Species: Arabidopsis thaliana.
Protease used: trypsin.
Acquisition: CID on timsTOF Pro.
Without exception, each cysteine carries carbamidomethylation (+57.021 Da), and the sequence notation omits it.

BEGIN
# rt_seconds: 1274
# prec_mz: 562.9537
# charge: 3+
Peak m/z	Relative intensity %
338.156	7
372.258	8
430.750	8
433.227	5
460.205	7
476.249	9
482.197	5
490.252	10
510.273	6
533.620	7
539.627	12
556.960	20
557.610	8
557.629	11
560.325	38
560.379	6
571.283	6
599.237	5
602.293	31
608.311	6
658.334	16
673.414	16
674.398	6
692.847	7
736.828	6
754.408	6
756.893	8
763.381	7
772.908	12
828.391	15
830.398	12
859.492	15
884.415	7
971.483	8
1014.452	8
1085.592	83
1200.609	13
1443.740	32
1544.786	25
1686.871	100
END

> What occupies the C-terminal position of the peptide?
R (arginine).

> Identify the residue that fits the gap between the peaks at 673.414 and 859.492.
The residue mass of tryptophan (W) is 186.079, which matches the gap of 186.078.

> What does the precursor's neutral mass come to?
It comes to 1685.839 Da, via (m/z − 1.00728) × 3.

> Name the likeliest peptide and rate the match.
AATKDDPEWLKEQR (confidence 99%)

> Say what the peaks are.
p-H2O^3 = 556.960; y4 = 560.325; b6 = 602.293; y10^2 = 658.334; y5 = 673.414; b12^2 = 692.847; b13^2 = 756.893; y12^2 = 772.908; b8 = 828.391; y6 = 859.492; y7-NH3 = 971.483; b9 = 1014.452; y8 = 1085.592; y9 = 1200.609; y11 = 1443.740; y12 = 1544.786; p = 1686.871

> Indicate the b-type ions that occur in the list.
b6, b8, b9, b12 and b13.

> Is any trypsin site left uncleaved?
2, C-terminal to K4 and K11.

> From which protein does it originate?
Lysosomal Pro-X carboxypeptidase (At2g24280, A0A654EVN4), residues 459 to 472 (shared; other genes: 3).

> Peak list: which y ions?
y4, y5, y6, y8, y9, y10, y11 and y12.